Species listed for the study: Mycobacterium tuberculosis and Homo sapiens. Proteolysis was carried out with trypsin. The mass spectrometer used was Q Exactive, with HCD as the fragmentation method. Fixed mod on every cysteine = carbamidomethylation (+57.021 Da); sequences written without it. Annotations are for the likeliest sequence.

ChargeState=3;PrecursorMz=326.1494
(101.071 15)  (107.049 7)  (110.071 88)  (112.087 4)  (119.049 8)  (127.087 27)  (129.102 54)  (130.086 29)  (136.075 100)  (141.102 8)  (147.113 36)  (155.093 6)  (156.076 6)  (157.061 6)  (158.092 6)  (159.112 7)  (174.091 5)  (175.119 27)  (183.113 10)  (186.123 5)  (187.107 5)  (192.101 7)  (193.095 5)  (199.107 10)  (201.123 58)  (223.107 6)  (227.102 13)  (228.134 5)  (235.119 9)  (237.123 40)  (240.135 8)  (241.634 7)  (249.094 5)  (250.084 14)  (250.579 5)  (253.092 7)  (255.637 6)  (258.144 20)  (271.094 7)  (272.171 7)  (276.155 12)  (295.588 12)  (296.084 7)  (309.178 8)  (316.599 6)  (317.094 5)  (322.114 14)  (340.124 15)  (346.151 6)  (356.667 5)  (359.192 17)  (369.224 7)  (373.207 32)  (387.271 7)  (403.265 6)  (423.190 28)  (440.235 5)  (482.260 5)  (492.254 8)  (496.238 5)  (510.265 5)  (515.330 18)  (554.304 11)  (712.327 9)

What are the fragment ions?
136.075 [imm(Y)], 110.071 [imm(H)], 129.102 [y1-H2O], 237.123 [a2], 147.113 [y1], 373.207 [y3], 130.086 [y1-NH3], 258.144 [y2-H2O], 340.124 [int SDH], 322.114 [int SDH-H2O], 227.102 [int PE], 276.155 [y2], 199.107 [int PE-CO], 712.327 [y6], 235.119 [int HP], 492.254 [y4-H2O], 253.092 [int DH], 255.637 [y4^2+], 510.265 [y4], 356.667 [y6^2+], 187.107 [y3^2+]

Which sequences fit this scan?
TYSDHPEK (confidence 99%)

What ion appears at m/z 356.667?
You are looking at y6^2+ at m/z 356.667, which corresponds to the last 6 residues (SDHPEK), charge 2+.